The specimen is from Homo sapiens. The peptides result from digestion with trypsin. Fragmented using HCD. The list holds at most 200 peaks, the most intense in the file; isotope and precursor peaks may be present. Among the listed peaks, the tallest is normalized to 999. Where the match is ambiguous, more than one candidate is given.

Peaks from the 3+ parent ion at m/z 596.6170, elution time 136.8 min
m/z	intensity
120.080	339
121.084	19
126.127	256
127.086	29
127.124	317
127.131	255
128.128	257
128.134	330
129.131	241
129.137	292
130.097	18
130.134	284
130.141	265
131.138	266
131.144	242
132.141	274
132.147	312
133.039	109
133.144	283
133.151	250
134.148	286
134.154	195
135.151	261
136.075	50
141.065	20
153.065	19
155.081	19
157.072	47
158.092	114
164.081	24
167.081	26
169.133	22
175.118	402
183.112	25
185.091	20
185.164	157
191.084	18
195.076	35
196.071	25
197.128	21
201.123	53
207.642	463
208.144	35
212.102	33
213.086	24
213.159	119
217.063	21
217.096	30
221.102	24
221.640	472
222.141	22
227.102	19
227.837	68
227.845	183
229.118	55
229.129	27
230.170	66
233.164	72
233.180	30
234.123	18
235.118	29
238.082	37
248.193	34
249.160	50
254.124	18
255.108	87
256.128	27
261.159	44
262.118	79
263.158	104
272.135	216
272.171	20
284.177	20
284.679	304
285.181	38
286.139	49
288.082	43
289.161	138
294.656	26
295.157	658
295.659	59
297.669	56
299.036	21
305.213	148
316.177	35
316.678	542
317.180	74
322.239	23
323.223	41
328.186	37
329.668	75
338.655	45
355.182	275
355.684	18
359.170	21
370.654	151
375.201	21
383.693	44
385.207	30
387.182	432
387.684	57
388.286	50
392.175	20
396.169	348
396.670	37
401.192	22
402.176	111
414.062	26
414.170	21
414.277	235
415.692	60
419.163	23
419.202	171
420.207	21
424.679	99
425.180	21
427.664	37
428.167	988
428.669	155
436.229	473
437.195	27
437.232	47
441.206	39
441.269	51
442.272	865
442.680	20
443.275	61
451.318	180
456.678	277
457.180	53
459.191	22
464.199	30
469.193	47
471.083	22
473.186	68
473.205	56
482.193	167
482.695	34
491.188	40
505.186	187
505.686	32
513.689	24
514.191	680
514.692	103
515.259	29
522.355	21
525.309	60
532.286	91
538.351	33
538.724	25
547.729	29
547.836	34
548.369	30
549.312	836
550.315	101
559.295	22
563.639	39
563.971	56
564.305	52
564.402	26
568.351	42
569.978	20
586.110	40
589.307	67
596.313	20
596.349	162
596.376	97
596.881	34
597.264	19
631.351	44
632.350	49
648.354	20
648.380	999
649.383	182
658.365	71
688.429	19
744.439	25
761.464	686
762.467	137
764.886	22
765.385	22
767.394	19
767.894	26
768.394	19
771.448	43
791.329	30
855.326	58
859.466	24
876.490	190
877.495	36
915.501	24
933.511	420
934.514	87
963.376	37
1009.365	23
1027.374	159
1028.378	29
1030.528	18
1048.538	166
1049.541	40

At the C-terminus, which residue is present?
Arginine, i.e. R.

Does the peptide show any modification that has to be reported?
Yes, it is modified: a TMTpro tag on the N-terminus, oxidation on M2 and trioxidation on C3.

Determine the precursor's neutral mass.
Computed: 1786.829 Da. Method: (m/z − 1.00728) × 3.

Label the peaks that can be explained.
648.380 y5, 428.167 b4++, 442.272 b1, 549.312 y4, 761.464 y6, 514.191 b6++, 295.157 b2++, 436.229 y3, 221.640 b1++, 933.511 y8, 175.118 y1, 120.080 F immonium, 128.134 reporter ion, 127.124 reporter ion, 132.147 reporter ion, 129.137 reporter ion, 134.148 reporter ion, 130.134 reporter ion, 133.144 reporter ion, 456.678 b5++, 132.141 reporter ion, 131.138 reporter ion, 130.141 reporter ion, 135.151 reporter ion, 128.128 reporter ion, 126.127 reporter ion, 127.131 reporter ion, 133.151 reporter ion, 131.144 reporter ion, 129.131 reporter ion, 414.277 a1, 272.135 y2-NH3, 134.154 reporter ion, 876.490 y7, 505.186 b6-H2O++, 649.383 y5 iso1, 419.202 y3-NH3, 1048.538 y9, 1027.374 b6, 185.164 internal-IV-CO, 428.669 b4++ iso1, 370.654 b3++, 305.213 intact tag, 289.161 y2, 762.467 y6 iso1, 213.159 internal-IV, 158.092 y1-NH3, 514.692 b6++ iso1, 550.315 y4 iso1, 532.286 y4-NH3, 934.514 y8 iso1, 262.118 internal-FN, 233.164 internal-IF-CO, 589.307 b2, 443.275 b1 iso1, 525.309 b2-CH4SO, 295.659 b2++ iso1, 855.326 b4, 229.118 internal-DI, 201.123 internal-DI-CO, 457.180 b5++ iso1, 441.269 internal-DIVI, 286.139 internal-GDI, 437.232 y3 iso1, 631.351 y5-NH3, 261.159 internal-IF, 288.082 internal-DGD, 1049.541 y9 iso1, 328.186 internal-DIV, 963.376 b6-CH4SO, 877.495 y7 iso1, 316.177 y5-NH3++, 505.686 b6-H2O++ iso1, 791.329 b4-CH4SO, 385.207 internal-GDIV, 1028.378 b6 iso1, 414.062 internal-M[+15.9949]C[+47.9847]D, 744.439 y6-NH3, 915.501 y8-H2O, 859.466 y7-NH3, 419.163 b4-H2O++, 1009.365 b6-H2O, 471.083 internal-M[+15.9949]C[+47.9847]DG, 222.141 b1++ iso1, 299.036 internal-M[+15.9949]C[+47.9847], 375.201 internal-IFN, 420.207 y3-NH3 iso1, 121.084 F immonium iso1, 1030.528 y9-H2O, 234.123 internal-FN-CO

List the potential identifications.
[+304.2071]-HM[+15.9949]C[+47.9847]DGDIVIFNR [very likely, 90%]